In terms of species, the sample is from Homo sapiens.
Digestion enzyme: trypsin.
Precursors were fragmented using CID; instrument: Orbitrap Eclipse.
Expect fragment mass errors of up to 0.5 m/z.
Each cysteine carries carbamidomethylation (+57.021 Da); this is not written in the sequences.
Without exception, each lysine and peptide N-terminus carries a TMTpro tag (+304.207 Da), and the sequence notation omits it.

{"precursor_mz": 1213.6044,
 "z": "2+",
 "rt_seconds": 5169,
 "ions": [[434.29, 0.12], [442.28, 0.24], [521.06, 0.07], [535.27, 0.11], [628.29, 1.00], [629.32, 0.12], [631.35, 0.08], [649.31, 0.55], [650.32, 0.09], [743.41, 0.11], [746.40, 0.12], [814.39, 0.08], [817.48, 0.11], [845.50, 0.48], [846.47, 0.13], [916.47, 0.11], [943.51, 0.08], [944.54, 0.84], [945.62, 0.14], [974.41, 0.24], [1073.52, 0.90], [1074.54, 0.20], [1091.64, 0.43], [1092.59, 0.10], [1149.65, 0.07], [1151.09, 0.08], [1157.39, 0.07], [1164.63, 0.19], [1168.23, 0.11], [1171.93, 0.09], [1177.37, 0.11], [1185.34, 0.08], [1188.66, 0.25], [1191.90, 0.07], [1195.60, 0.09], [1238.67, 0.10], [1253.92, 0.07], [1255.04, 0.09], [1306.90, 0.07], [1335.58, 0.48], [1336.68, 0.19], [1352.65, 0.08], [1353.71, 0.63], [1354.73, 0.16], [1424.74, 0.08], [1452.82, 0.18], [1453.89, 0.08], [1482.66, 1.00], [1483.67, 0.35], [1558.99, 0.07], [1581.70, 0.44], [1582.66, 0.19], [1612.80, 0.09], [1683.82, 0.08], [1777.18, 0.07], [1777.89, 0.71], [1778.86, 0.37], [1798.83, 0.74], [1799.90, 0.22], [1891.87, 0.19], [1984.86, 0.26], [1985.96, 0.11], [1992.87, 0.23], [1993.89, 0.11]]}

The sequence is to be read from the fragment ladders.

Since the precursor at m/z 1213.6044 has charge 2+, its neutral mass is 2425.194 Da.

The y ladder begins at 19.018 (water plus a proton) and is read from the C-terminus:
y? 442.28: +423.26 = a gap, left open
y? 628.29: +186.01 = a mass that would fit W, or A + D, or E + G, or S + V
y? 743.41: +115.12 = D
y? 814.39: +70.98 = A
y? 974.41: +160.02 = C(+57.02)
y? 1073.52: +99.11 = V
y? 1188.66: +115.14 = D
y? 1335.58: +146.92 = F
y? 1482.66: +147.08 = F
y? 1581.70: +99.04 = V
y? 1777.89: +196.19 = a mass that would fit P + V
y? 1891.87: +113.98 = N
y? 1992.87: +101.00 = T
MH+ - last y ion: 433.33 = E with the terminal +304.21

For the b series, read from the N-terminus and start from a proton (1.007):
b1 434.29: +433.28 = E with the terminal +304.21
b2 535.27: +100.98 = T
b3 649.31: +114.04 = N
b4 746.40: +97.09 = P
b5 845.50: +99.10 = V
b6 944.54: +99.04 = V
b7 1091.64: +147.10 = F
b8 1238.67: +147.03 = F
b9 1353.71: +115.04 = D
b10 1452.82: +99.11 = V
b11 1612.80: +159.98 = C(+57.02)
b12 1683.82: +71.02 = A
b13 1798.83: +115.01 = D
b? 1984.86: +186.03 = a mass that would fit W, or A + D, or E + G, or S + V
The gap from the last b ion to the whole peptide (MH+, less water) is 423.33, which corresponds to a gap, left open

That gives ETNPVVFFDVCAD[186.03 Da][423.26 Da]; these steps do not settle the rest.

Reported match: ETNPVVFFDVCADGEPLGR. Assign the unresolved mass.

186.03 = GE (calculated 186.064)
423.26 = PLGR (calculated 423.259)
The peptide's calculated mass is 2425.191 Da.

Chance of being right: 99%
Ions assigned: 442.28 (y4), 628.29 (y6), 743.41 (y7), 814.39 (y8), 974.41 (y9), 1073.52 (y10), 1188.66 (y11), 1335.58 (y12), 1482.66 (y13), 1581.70 (y14), 1777.89 (y16), 1891.87 (y17), 1992.87 (y18), 434.29 (b1), 535.27 (b2), 649.31 (b3), 746.40 (b4), 845.50 (b5), 944.54 (b6), 1091.64 (b7), 1238.67 (b8), 1353.71 (b9), 1452.82 (b10), 1612.80 (b11), 1683.82 (b12), 1798.83 (b13), 1984.86 (b15), 631.35 (b3-H2O), 817.48 (a5), 916.47 (a6), 1424.74 (a10), 629.32 (y6 M+1), 650.32 (b3 M+1), 846.47 (b5 M+1), 945.62 (b6 M+1), 1092.59 (b7 M+1), 1354.73 (b9 M+1), 1453.89 (b10 M+1), 1483.67 (y13 M+1), 1582.66 (y14 M+1), 1778.86 (y16 M+1), 1799.90 (b13 M+1), 1985.96 (b15 M+1), 1993.89 (y18 M+1)